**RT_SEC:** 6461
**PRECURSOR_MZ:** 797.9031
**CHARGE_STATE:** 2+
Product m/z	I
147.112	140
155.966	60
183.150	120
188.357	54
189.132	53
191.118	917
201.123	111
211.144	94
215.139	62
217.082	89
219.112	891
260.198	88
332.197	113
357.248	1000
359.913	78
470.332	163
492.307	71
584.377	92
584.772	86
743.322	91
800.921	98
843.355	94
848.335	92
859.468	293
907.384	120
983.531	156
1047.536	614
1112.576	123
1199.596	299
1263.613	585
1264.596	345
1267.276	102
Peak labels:
147.112 y1 +K
260.198 y2 +L
357.248 y3 +P
470.332 y4 +L
584.377 y5 +N
859.468 y7 +M[Oxidation]Q
1047.536 y9 +GM
1263.613 y11 +SE
219.112 b2 +AF
332.197 b3 +I
983.531 y9-CH4SO
1112.576 y10-CH4SO
191.118 a2
183.150 int(LP-CO)
201.123 int(IS)
211.144 int(LP)
217.082 int(SE)
Top hit: AFISEGMM[Oxidation]QNLPLK
P(correct): 95%
Mass error: +1.4 ppm | Intensity explained: 77% | Bonds covered: 9 of 13 | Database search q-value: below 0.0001 | Protein: Histidine--tRNA ligase (hisS, P60913) | Residues: 91-104 | Order not fixed by the main ion series: A1-F2, S4-E5, G6-M7, M8-Q9

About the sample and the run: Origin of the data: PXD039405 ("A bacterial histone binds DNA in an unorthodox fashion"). Conditions of this sample: organism: Bdellovibrio bacteriovorus; material: cells; extract: whole cell extract; method: Q Exactive, HCD, 120 min gradient. Protease used: trypsin. Peptides were fragmented with HCD.